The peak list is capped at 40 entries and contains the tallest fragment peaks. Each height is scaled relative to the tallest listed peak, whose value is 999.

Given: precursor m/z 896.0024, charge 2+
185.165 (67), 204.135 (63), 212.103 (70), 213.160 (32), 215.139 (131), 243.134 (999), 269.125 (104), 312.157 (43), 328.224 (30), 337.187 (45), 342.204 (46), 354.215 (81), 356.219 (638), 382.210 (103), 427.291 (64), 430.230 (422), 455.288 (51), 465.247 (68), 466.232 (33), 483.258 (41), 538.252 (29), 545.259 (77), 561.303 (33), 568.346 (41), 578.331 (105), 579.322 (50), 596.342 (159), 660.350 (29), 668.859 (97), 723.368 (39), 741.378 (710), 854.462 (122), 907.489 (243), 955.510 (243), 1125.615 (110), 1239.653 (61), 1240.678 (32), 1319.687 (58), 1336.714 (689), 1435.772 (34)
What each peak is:
204.135  y2
430.230  y4
545.259  y5
741.378  y7
854.462  y8
955.510  y9
1125.615  y11
1239.653  y12
1336.714  y13
668.859  y13^2+
1435.772  y14
243.134  b2
356.219  b3
455.288  b4
723.368  y7-H2O
1319.687  y13-NH3
660.350  y13-NH3^2+
215.139  a2
328.224  a3
427.291  a4
185.165  int IV-CO
212.103  int PN
213.160  int IV
269.125  int PNG
312.157  int PVD
342.204  int EIV
382.210  int PNGI
483.258  int PNGIT
538.252  int PVDPE
596.342  int PNGITL
Ranking:
1. LEIVPNGITLPVDPEGK (confidence 0.99)
Mods: none | Molecular formula: C81H135N19O26 | Calculated monoisotopic mass: 1789.9826 Da | Precursor error: +4.3 ppm | Matched intensity: 88% | Cleavages seen: 11 of 16 | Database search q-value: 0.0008 | Protein's organism: Homo sapiens | Termini: one end was not made by the enzyme | Order not fixed by the main ion series: L1-E2, G7-I8, P11-V12, P14-E15, G16-K17

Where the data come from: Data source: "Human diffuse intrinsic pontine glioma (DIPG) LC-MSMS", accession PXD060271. Sample from Homo sapiens. The proteins underwent trypsin digestion. The mass spectrometer used was Q Exactive HF, with HCD as the fragmentation method.